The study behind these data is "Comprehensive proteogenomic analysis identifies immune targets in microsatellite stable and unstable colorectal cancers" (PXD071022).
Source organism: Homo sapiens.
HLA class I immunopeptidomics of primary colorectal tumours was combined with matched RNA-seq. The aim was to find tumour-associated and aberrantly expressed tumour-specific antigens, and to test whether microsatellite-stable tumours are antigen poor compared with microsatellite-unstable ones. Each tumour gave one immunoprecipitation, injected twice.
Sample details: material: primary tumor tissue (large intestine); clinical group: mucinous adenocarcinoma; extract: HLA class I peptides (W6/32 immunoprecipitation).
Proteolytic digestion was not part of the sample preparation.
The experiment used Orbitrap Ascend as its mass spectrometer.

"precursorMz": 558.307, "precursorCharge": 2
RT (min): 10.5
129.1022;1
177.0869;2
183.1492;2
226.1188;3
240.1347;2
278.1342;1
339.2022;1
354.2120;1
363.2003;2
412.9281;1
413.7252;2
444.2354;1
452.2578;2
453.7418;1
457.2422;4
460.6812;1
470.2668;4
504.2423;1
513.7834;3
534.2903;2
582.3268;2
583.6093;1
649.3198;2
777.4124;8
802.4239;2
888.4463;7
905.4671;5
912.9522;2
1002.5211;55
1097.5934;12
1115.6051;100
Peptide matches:
  LPQKDQKTSA (0.99)
Modified residues: none
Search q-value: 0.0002
Protein match: Zinc finger protein 40 (HIVEP1, P15822)
Precursor neutral mass: 1114.599 Da
Stretches of unproven order: Q6-K7
Peak identities: y2 177.09; a2 183.15; internal-PQ 226.12; y3 278.13; b3 339.20; internal-PQK 354.21; y8-H2O 2+ 444.24; b8 2+ 470.27; b9 2+ 513.78; y5 534.29; b5 582.33; y6 649.32; y7 777.41; y8-NH3 888.45; y8 905.47; y9 1002.52; precursor 1115.61